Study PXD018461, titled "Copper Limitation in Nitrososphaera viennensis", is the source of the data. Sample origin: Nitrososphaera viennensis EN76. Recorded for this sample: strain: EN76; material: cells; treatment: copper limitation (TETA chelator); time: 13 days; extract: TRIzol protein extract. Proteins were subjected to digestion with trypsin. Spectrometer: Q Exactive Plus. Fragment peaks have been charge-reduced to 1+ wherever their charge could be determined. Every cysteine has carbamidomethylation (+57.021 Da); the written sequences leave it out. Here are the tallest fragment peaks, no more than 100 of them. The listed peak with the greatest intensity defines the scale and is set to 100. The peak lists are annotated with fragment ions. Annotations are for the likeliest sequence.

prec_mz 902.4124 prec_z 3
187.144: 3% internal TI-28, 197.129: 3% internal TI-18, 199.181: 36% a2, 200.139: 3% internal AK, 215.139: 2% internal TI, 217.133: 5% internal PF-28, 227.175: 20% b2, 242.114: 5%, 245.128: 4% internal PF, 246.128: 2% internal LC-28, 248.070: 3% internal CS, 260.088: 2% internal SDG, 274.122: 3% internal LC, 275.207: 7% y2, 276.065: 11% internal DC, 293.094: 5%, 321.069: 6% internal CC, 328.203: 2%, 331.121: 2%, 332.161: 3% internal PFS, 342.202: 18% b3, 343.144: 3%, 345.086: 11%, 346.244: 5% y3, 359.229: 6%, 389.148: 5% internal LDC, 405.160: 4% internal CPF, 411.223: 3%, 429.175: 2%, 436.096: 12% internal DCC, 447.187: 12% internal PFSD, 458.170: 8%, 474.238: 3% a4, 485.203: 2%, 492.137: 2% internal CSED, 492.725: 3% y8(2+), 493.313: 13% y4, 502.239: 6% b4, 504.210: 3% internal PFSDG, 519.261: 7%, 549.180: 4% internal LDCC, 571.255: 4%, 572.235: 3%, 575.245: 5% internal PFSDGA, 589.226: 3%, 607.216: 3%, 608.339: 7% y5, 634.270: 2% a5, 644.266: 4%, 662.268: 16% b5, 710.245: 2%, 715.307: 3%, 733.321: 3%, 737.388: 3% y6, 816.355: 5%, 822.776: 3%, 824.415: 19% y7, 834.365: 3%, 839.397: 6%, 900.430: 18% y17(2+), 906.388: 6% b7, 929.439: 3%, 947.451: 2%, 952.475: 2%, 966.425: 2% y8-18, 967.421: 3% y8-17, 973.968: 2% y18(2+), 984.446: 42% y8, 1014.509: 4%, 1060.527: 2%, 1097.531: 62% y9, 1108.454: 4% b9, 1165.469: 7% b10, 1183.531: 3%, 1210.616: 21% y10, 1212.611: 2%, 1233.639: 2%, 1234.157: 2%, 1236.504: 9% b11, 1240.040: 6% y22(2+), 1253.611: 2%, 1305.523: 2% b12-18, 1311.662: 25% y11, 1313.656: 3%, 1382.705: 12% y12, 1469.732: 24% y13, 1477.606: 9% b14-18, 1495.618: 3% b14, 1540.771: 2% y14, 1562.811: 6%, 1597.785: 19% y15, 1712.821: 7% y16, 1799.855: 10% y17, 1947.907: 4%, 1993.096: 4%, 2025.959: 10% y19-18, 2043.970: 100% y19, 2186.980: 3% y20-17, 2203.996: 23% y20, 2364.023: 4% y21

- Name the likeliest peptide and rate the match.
  LLDCCPFSDGASATILCSEDFAKK, firm, 99%